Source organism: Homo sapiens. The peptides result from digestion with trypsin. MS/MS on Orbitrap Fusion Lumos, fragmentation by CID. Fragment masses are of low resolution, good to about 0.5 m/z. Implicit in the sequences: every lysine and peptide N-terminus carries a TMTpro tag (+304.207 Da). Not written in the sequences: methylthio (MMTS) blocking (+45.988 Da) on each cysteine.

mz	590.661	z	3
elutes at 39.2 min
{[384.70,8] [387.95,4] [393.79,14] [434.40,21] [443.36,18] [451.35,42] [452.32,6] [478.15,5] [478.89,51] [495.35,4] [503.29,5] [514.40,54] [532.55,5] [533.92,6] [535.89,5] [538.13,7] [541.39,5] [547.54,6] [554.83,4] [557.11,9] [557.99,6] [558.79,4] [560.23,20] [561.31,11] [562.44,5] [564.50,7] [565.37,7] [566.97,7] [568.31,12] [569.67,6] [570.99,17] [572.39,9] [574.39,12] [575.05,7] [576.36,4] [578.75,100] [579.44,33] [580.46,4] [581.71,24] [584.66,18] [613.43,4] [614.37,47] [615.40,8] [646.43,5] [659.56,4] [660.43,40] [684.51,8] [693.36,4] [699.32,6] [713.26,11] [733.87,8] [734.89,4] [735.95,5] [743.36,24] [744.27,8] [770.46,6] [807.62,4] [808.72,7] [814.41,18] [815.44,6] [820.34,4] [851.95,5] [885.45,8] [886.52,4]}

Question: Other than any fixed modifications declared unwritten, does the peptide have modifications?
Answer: None to report.

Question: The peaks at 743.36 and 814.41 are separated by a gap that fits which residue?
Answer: The gap comes to 71.05. The residue that fits is alanine (A), residue mass 71.04.

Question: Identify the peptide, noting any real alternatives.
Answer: NHETVAAEYK
Confidence: near certain
Other possibilities: none found

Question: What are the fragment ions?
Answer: y1 at 451.35, y2 at 614.37, y3 at 743.36, y4 at 814.41, b4++ at 393.79, b6++ at 478.89, b7++ at 514.40, b8++ at 578.75, b9++ at 660.43, y5++ or b5++ at 443.36, p-H2O+++ at 584.66, y1 isotope at 452.32, y2 isotope at 615.40, y3 isotope at 744.27, y4 isotope at 815.44

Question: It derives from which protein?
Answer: Girdin (CCDC88A, Q3V6T2), residues 1232 to 1241.